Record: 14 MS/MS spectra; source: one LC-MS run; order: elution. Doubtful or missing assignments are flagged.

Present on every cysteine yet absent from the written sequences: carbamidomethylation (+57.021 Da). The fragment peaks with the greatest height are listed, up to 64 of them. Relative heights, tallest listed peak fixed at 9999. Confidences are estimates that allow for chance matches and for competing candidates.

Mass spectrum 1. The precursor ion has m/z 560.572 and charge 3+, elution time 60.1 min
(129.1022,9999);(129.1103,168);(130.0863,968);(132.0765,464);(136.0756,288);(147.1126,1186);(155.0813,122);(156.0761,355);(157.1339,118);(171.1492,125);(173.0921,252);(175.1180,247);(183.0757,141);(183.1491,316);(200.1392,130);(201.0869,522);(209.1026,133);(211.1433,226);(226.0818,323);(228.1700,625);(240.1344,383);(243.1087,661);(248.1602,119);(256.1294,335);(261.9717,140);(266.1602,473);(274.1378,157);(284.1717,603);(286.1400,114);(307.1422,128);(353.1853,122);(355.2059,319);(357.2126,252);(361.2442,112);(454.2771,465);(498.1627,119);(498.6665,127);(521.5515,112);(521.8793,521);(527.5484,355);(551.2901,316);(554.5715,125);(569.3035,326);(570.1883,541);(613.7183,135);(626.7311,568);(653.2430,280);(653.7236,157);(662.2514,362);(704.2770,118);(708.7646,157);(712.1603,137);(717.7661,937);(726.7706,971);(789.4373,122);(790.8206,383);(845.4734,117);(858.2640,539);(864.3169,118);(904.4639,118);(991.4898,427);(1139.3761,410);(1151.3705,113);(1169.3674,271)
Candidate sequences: unidentified
Neutral mass: 1678.694 Da

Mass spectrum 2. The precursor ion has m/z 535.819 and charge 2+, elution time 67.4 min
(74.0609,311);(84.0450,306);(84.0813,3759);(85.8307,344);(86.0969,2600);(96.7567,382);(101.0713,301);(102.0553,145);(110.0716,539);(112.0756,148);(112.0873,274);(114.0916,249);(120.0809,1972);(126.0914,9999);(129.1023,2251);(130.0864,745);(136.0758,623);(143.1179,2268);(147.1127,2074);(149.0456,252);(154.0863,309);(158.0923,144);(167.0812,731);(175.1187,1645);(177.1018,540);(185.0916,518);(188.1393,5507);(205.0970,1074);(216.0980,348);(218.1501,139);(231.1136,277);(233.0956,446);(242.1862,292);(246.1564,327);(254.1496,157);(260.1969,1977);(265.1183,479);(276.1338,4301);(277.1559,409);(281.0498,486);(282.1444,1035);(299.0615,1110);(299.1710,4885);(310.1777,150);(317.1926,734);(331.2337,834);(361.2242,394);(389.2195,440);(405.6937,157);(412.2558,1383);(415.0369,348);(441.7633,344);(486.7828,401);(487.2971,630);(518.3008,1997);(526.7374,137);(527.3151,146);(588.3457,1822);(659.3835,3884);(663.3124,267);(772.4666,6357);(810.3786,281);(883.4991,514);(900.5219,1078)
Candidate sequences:
1. IGQIENKIR (confidence 60%)
2. another sequence or form (confidence 40%)
Neutral mass: 1069.623 Da
Annotation: 772.4666 y6+; 299.1710 b3+; 659.3835 y5+; 84.0813 immonium K-NH3; 86.0969 immonium L/I; 143.1179 a2+; 175.1187 y1+; 412.2558 b4+; 900.5219 y7+; 282.1444 b3-NH3+; 883.4991 y7-NH3+; 441.7633 y7-H2O++; 84.0450 immonium E-H2O; 101.0713 immonium Q; 112.0873 immonium R-NH3; 102.0553 immonium E; 158.0923 y1-NH3+

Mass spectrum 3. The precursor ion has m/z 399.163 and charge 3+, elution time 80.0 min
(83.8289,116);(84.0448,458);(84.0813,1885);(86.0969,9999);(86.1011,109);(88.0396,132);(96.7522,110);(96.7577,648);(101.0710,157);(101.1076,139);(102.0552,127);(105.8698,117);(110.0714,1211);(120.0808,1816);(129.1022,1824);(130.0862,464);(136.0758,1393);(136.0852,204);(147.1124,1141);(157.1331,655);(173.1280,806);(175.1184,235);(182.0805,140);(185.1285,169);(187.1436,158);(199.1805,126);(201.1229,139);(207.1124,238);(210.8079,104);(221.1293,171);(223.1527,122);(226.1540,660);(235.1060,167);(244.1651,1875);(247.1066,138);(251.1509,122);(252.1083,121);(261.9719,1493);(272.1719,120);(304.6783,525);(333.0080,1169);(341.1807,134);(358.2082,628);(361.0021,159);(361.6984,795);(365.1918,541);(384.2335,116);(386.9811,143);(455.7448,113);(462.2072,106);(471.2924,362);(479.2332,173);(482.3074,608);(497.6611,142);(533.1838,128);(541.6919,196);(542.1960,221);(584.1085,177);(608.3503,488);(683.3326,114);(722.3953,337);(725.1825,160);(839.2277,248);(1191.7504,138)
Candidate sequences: unidentified
Neutral mass: 1194.467 Da

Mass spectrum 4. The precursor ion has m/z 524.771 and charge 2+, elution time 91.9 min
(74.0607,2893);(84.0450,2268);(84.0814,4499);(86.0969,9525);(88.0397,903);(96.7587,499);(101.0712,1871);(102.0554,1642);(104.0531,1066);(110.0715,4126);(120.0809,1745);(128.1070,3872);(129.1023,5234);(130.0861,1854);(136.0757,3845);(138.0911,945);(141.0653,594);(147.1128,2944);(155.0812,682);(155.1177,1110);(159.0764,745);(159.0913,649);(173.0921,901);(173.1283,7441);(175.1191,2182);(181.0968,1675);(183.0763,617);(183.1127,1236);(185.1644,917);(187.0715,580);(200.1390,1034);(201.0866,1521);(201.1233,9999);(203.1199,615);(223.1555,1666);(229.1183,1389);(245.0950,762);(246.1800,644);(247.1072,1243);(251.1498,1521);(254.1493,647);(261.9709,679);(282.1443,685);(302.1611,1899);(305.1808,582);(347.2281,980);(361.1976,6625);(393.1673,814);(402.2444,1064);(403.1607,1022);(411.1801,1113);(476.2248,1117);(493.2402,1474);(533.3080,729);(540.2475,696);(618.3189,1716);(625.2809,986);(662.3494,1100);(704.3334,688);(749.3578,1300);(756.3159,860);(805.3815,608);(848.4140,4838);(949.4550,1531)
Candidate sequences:
1. VTGEEWTVK (confidence 95%)
Modified residues: none
Chemical formula: C47H73N11O16
Intensity explained: 41%
Cleavages seen: 7 of 8
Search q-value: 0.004
Protein match: Major vault protein (TRIADDRAFT_64160, B3S4E2)
Neutral mass: 1047.527 Da
Stretches of unproven order: G3-E4
Annotation: 201.1233 b2+; 173.1283 a2+; 129.1023 y1-H2O+; 848.4140 y7+; 84.0814 immonium K-NH3; 147.1128 y1+; 74.0607 immonium T; 84.0450 immonium E-H2O; 130.0861 y1-NH3+; 102.0554 immonium E; 949.4550 y8+; 183.1127 b2-H2O+; 662.3494 y5+; 347.2281 y3+; 533.3080 y4+; 159.0913 immonium W; 246.1800 y2+

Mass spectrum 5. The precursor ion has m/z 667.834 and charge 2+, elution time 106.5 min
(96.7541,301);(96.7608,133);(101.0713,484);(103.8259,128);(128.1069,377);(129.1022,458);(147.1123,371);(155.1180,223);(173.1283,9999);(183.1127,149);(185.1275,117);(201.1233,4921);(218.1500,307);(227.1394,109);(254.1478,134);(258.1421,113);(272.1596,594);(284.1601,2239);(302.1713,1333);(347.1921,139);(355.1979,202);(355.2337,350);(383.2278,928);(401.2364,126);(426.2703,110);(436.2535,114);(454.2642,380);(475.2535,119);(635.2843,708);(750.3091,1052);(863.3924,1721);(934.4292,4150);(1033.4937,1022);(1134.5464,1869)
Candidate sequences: no reliable match
Neutral mass: 1333.653 Da

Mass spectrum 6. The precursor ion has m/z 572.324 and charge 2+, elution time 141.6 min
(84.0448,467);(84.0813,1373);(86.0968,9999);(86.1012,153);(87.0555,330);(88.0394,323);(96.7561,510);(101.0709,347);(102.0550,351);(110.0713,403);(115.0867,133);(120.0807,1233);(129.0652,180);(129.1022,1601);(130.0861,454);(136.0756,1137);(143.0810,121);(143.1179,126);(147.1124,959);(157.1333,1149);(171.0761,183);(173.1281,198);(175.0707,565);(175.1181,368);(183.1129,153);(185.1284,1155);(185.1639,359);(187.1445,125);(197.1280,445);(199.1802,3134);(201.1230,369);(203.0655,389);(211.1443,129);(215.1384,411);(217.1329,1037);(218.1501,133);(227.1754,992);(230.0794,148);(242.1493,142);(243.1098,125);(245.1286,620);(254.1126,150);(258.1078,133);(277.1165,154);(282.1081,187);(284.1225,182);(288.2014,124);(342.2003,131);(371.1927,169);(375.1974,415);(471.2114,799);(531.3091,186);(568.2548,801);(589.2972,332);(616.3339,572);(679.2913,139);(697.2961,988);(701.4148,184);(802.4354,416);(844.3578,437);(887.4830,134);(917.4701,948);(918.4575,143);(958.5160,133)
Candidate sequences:
1. LLDSVLQNNK (confidence 50%)
2. another sequence or form (confidence 50%)
Neutral mass: 1142.633 Da
Annotation: 86.0968 immonium L/I; 199.1802 a2+; 129.1022 y1-H2O+; 84.0813 immonium K-NH3; 227.1754 b2+; 147.1124 y1+; 917.4701 y8+; 616.3339 y5+; 175.0707 int(DS-CO); 84.0448 immonium Q-NH3; 130.0861 y1-NH3+; 802.4354 y7+; 375.1974 y3+; 203.0655 int(DS); 101.0709 immonium Q; 87.0555 immonium N; 88.0394 immonium D; 242.1493 int(LQ); 342.2003 b3+; 243.1098 int(QN)

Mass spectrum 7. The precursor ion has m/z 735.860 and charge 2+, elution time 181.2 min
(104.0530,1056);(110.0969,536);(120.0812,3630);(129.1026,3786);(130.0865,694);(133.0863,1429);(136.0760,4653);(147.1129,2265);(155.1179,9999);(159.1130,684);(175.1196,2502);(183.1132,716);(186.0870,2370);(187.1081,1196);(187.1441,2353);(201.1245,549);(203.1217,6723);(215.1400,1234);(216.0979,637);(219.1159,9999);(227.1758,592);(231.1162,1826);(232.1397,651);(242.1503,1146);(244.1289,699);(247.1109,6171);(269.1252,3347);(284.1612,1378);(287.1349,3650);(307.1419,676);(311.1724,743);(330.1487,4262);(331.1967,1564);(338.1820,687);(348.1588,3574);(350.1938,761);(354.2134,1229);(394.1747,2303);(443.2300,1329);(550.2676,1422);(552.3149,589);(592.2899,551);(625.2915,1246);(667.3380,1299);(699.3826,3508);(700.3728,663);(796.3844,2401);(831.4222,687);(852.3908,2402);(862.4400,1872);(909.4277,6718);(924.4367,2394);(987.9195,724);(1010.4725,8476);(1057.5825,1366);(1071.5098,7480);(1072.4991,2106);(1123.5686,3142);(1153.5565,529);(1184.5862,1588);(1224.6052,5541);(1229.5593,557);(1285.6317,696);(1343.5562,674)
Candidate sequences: unassigned
Neutral mass: 1469.705 Da

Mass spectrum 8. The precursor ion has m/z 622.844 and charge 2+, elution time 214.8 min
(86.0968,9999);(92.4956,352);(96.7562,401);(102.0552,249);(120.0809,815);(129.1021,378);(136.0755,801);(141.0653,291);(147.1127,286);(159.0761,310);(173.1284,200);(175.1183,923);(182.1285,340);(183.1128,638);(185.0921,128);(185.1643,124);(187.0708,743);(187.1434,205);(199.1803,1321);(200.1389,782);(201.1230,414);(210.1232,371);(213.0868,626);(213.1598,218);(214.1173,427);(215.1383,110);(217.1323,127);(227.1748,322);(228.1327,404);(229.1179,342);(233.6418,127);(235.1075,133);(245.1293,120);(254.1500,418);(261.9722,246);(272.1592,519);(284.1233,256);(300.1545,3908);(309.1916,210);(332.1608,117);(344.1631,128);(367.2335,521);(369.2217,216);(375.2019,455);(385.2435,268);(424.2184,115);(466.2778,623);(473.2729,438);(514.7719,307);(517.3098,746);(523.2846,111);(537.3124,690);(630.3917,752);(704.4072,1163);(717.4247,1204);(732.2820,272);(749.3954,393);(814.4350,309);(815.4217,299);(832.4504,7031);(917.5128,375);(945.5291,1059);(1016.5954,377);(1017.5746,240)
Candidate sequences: none found
Neutral mass: 1243.673 Da
Several fragments fit a peptide of similar m/z: ASIPM(ox)VDTGDIPDAPPPR (3+, m/z 622.31): 159.0761 b2+; 175.1183 y1+; 272.1592 b3+; 369.2217 y3+; 466.2778 y4+; 537.3124 y5+; 749.3954 y7+

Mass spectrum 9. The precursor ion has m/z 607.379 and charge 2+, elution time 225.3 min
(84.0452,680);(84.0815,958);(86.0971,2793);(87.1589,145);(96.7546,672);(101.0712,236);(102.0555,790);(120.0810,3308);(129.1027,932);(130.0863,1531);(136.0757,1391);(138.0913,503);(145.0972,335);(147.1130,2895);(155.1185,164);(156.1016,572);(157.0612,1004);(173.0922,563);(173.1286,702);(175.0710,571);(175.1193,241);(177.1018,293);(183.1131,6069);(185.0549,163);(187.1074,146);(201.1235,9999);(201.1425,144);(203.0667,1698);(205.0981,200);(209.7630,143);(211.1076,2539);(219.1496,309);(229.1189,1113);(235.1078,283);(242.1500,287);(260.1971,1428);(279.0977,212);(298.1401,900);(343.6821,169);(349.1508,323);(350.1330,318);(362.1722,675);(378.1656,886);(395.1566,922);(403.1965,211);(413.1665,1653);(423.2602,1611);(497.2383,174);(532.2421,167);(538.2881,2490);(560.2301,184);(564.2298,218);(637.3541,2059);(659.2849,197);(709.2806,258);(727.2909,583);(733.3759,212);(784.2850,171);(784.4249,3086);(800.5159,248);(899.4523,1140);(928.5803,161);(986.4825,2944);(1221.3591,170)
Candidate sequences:
1. TALQNSLLILK (confidence 75%)
2. another sequence or form (confidence 25%)
Neutral mass: 1212.743 Da
Annotation: 147.1130 y1+; 86.0971 immonium L/I; 130.0863 y1-NH3+; 260.1971 y2+; 84.0815 immonium K-NH3; 129.1027 y1-H2O+; 84.0452 immonium Q-NH3; 173.0922 b2+; 145.0972 a2+; 101.0712 immonium Q; 928.5803 y8+
Likely also present: EVSDFVDYIK (2+, m/z 607.80): 229.1189 b2+; 423.2602 y3+; 538.2881 y4+; 637.3541 y5+; 784.4249 y6+; 899.4523 y7+; 986.4825 y8+

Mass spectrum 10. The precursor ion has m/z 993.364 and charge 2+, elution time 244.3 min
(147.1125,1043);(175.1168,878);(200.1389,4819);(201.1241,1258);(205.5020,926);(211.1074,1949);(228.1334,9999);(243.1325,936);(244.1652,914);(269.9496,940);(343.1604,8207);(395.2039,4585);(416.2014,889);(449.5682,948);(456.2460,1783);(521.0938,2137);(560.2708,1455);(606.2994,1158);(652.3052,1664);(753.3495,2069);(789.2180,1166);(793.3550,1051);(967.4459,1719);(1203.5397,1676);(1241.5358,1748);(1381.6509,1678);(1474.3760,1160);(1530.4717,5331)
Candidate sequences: not identified
Neutral mass: 1984.713 Da

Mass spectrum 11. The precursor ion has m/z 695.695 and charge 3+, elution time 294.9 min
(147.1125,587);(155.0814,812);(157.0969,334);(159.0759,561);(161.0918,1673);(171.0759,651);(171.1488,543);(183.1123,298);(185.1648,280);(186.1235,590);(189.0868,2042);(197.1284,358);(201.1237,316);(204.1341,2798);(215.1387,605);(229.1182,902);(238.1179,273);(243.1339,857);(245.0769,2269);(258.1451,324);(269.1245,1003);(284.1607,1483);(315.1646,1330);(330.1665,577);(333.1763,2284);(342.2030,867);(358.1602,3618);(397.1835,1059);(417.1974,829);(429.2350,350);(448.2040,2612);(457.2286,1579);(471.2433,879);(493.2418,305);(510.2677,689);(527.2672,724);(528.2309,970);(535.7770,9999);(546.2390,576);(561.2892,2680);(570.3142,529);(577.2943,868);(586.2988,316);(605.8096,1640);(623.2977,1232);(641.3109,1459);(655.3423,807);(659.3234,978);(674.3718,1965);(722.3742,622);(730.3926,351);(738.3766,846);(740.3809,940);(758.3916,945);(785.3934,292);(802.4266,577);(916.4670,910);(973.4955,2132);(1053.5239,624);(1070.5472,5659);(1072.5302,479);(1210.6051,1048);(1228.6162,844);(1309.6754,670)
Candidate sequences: no confident match
Neutral mass: 2084.063 Da

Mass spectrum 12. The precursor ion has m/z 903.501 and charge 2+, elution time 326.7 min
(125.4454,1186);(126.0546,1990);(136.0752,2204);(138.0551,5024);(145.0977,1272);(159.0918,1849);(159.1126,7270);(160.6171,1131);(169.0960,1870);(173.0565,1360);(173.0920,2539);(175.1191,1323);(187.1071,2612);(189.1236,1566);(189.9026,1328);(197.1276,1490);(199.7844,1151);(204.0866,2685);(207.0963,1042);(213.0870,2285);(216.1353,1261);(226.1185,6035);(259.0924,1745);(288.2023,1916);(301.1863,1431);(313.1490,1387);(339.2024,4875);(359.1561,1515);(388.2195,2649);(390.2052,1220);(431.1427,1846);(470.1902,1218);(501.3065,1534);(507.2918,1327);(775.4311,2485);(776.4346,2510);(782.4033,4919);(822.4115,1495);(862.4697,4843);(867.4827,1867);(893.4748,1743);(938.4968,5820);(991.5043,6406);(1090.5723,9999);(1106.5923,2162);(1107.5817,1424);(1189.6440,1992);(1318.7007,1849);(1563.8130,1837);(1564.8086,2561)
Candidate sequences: unknown
Neutral mass: 1804.987 Da
Several fragments fit a peptide of similar m/z: SVGDEEVVEFDVLSGPK (2+, m/z 903.44): 187.1071 b2+; 301.1863 y3+; 359.1561 b4+; 388.2195 y4+; 501.3065 y5+; 862.4697 y8+; 991.5043 y9+; 1090.5723 y10+; 1189.6440 y11+

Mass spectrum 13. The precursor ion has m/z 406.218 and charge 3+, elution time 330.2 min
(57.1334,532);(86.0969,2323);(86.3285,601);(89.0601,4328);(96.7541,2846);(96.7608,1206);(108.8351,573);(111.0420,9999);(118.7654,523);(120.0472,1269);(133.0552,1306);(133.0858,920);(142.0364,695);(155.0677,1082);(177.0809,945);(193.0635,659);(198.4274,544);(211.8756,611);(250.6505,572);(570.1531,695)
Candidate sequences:
1. KSGARPGTAESR (confidence 35%)
2. another sequence or form (confidence 65%)
Neutral mass: 1215.632 Da
Annotation: 250.6505 b5++

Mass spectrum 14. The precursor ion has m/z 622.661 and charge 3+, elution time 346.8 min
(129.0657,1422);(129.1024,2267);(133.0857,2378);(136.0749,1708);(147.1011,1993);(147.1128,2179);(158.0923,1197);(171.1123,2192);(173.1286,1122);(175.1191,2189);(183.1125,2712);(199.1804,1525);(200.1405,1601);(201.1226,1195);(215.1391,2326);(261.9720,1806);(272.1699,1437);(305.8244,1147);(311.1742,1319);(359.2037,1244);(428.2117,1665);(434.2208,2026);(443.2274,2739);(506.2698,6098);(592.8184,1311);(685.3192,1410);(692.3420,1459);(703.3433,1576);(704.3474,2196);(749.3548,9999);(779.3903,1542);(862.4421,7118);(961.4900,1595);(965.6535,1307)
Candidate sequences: unassigned
Neutral mass: 1864.961 Da

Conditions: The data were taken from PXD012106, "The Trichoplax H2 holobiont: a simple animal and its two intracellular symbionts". organism=Trichoplax sp. H2. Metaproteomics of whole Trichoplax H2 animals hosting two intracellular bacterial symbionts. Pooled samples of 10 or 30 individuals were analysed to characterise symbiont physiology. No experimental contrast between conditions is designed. The sample: material: whole animals. Enzymatic digestion was performed using trypsin. MS instrument: Q Exactive | fragmentation: HCD.